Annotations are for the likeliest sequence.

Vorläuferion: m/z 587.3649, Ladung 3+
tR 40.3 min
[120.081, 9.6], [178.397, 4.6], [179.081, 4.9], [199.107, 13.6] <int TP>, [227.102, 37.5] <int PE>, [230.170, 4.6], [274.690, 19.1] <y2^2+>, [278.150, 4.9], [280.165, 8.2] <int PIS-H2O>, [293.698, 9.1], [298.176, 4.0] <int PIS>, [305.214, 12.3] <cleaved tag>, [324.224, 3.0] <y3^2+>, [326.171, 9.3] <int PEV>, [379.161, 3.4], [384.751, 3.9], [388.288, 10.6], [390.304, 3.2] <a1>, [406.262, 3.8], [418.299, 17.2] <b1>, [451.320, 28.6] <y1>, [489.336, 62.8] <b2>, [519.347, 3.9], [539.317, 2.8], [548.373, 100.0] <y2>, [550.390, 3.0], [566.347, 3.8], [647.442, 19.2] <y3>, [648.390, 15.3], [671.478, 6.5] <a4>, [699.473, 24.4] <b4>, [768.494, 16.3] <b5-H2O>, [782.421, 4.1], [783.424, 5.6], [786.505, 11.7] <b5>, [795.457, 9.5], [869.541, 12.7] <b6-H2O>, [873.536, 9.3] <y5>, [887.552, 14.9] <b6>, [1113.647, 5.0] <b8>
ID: [TMTpro]-LAPISTPEVPK[TMTpro]
P(correct): 0.99
Elemental formula: C69[13C]14H140N14[15N]4O22
Calculated mass: 1759.0741 Da
Error: -0.7 ppm
Share of listed intensity explained: 80%
Bonds covered: 8 of 10
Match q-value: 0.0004
Protein: Peroxiredoxin DOT5 (DOT5, P40553)
Protein positions: 25-35
Observed mass: 1759.073 Da
Residues whose order the peaks leave open: P3-I4, P7-E8

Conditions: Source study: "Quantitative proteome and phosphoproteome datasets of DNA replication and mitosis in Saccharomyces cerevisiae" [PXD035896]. Sample species: Saccharomyces cerevisiae. Sample conditions: strain: W303; material: cells; genotype: wild type; medium: YEPD (yeast extract, peptone, glucose); method: TMT isobaric labelling. Digestion enzyme: trypsin. The experiment used HCD for fragmentation.